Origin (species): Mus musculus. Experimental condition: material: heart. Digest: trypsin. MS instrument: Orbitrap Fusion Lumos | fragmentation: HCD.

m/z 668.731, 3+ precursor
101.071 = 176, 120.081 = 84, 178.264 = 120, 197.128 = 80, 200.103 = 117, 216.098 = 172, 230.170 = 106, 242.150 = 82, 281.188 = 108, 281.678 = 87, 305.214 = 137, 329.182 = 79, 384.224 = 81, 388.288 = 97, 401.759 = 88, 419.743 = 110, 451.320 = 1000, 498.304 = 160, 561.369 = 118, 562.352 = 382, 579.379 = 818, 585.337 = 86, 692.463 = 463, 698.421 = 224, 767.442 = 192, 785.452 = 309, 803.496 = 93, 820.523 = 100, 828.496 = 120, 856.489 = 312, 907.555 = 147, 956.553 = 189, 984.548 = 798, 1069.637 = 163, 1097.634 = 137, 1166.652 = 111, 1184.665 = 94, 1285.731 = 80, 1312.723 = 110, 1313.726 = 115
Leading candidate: IRIDSLSAQLSQLQK[TMTpro] [0.99]
Modified residues: a TMTpro tag on K15
Formula: C81[13C]7H155N23[15N]2O27
Monoisotopic mass: 2003.1700 Da
Matched intensity: 91%
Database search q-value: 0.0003
Protein: Prelamin-A/C (Lmna, P48678)
Order taken from the database: I1-D4
Annotation: 451.320 y(1), 579.379 y(2), 984.548 b(9), 692.463 y(3), 562.352 y(2)-NH3, 856.489 b(8), 785.452 b(7), 698.421 b(6), 767.442 b(7)-H2O, 956.553 a(9), 101.071 Q immonium, 216.098 internal SQ, 1069.637 a(10), 498.304 b(4), 907.555 y(5), 305.214 tag ion, 1097.634 b(10), 828.496 a(8), 561.369 y(2)-H2O, 200.103 internal AQ, 1313.726 b(12) 13C, 1166.652 b(11)-H2O, 419.743 b(8)-H2O(2+), 1312.723 b(12), 820.523 y(4), 1184.665 b(11), 803.496 y(4)-NH3, 281.678 y(2)-NH3(2+), 585.337 b(5), 242.150 internal QL, 384.224 b(7)-H2O(2+), 329.182 internal QLS